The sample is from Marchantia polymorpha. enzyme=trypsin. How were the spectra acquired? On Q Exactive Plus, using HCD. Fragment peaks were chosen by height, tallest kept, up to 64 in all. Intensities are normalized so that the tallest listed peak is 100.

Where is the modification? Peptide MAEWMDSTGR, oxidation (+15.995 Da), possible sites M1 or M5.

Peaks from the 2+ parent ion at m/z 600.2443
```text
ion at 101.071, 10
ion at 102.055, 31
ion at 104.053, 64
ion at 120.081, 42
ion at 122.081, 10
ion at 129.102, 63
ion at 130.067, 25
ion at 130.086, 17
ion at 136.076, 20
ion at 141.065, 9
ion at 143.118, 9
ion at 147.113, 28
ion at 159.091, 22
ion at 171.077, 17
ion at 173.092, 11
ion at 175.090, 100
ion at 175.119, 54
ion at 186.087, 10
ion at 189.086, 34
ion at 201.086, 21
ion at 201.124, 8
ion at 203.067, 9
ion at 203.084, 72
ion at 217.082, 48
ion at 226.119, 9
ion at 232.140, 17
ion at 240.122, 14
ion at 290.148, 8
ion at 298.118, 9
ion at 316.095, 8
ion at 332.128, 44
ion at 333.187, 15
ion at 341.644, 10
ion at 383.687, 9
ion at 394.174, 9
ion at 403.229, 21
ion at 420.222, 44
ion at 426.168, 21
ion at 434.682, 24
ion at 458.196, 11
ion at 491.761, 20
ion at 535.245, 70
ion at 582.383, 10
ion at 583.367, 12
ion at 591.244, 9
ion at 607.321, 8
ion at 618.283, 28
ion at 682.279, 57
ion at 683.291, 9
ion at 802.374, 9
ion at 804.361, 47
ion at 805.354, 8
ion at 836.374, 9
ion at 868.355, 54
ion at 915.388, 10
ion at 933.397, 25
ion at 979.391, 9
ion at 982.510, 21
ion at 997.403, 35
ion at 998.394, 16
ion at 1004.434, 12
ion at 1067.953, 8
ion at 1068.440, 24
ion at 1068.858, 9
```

Compatible with b2 at 203.084, y6 at 682.279 and y7 at 868.355: M5. Not compatible: M1. The modification is assigned to M5: MAEWM(ox)DSTGR.

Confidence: high, 99%
Ions assigned: {"a2": 175.090, "b2": 203.084, "y5": 535.245, "imm(M)": 104.053, "y6": 682.279, "y7": 868.355, "y1": 175.119, "y7-CH4SO": 804.361, "y4": 420.222, "b3": 332.128, "y8": 997.403, "int(ST)": 189.086, "imm(E)": 102.055, "y6-CH4SO": 618.283, "y8-CH4SO": 933.397, "y9": 1068.440, "y7 2+": 434.682, "imm(W)": 159.091, "y7-NH3 2+": 426.168, "int(AE)": 201.086, "int(ST-H2O)": 171.077, "y2": 232.140, "y3": 333.187, "y9-CH4SO": 1004.434, "int(AE-CO)": 173.092, "y6 2+": 341.644, "y8-H2O": 979.391, "prec-H2O 2+": 591.244, "int(DS)": 203.067}